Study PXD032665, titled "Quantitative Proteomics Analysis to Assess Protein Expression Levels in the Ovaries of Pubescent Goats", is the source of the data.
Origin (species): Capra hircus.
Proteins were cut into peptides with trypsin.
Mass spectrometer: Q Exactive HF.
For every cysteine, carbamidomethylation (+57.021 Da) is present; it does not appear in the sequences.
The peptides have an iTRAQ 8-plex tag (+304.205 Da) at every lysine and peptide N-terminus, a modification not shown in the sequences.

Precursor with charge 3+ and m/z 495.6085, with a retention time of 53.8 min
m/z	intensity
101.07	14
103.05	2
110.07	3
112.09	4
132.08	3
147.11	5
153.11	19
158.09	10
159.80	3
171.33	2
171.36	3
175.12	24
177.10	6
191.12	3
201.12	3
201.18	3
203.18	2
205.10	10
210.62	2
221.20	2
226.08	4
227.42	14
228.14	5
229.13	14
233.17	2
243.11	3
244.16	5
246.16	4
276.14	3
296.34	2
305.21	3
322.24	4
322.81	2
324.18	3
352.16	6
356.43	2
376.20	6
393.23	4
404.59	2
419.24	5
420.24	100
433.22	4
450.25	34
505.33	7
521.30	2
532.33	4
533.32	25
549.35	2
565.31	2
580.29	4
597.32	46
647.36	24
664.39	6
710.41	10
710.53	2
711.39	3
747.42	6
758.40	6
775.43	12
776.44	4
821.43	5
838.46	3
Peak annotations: [(420.24, "b1"), (597.32, "y5"), (450.25, "y4"), (533.32, "b2"), (175.12, "y1"), (647.36, "b3"), (229.13, "y2-NH3"), (101.07, "immonium Q"), (775.43, "b4"), (710.41, "y6"), (205.10, "internal-FG"), (158.09, "y1-NH3"), (505.33, "a2"), (376.20, "y3-NH3"), (758.40, "b4-NH3"), (352.16, "internal-FGF"), (177.10, "internal-FG-CO"), (821.43, "y7-NH3"), (228.14, "internal-LN"), (393.23, "y3"), (112.09, "immonium R-NH3"), (433.22, "y4-NH3"), (246.16, "y2"), (580.29, "y5-NH3"), (305.21, "cleaved tag"), (276.14, "internal-GFA"), (243.11, "internal-NQ"), (838.46, "y7")]
Rank 1: DLNQLFGFAR
Certainty: very high
Not ruled out: none in contention
Mods: only the fixed ones
Formula: C61[13C]7H105N18[15N]O18
Calculated mass: 1483.8090 Da
Precursor error: -3.6 ppm
Intensity explained: 75%
Cleavages seen: 9 of 9
Neutral mass: 1483.804 Da
Order not fixed by the main ion series: none